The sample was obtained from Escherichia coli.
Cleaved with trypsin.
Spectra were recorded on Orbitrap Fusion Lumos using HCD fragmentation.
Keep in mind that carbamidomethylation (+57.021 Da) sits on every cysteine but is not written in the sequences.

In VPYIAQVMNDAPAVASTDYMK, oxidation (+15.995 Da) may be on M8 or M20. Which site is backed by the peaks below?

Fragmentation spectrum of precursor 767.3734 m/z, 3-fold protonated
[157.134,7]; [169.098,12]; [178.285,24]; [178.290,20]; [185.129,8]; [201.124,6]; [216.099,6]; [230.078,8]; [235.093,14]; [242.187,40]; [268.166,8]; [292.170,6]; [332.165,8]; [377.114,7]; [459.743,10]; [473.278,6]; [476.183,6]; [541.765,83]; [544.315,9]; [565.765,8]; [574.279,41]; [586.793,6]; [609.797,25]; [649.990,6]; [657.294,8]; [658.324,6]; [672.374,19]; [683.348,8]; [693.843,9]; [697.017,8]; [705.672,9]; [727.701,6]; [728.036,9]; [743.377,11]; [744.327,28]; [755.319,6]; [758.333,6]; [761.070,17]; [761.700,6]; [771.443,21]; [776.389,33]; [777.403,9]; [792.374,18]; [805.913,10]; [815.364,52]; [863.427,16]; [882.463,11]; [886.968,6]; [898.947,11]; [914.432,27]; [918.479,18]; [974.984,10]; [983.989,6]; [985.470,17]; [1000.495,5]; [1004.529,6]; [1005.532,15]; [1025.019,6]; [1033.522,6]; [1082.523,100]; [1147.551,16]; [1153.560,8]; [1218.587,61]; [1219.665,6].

Assigned site M8: VPYIAQVM[Oxidation]NDAPAVASTDYMK. When tested against y10 2+ at 541.765, y10 at 1082.523 and b11 at 1218.587, the placement at M8 holds and the placement at M20 does not.

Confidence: probable, 95%
Peak labels: 1082.523 -> y10, 541.765 -> y10 2+, 1218.587 -> b11, 815.364 -> y7, 744.327 -> y6, 914.432 -> y8, 771.443 -> b7, 672.374 -> b6, 918.479 -> b8, 985.470 -> y9, 1147.551 -> b10, 169.098 -> internal AP, 544.315 -> b5, 1153.560 -> y11, 268.166 -> internal PAV, 230.078 -> internal ND, 185.129 -> internal IA, 657.294 -> y5, 157.134 -> internal IA-CO, 377.114 -> internal M[Oxidation]ND, 473.278 -> b4, 761.700 -> parent-NH3 3+, 476.183 -> internal VM[Oxidation]ND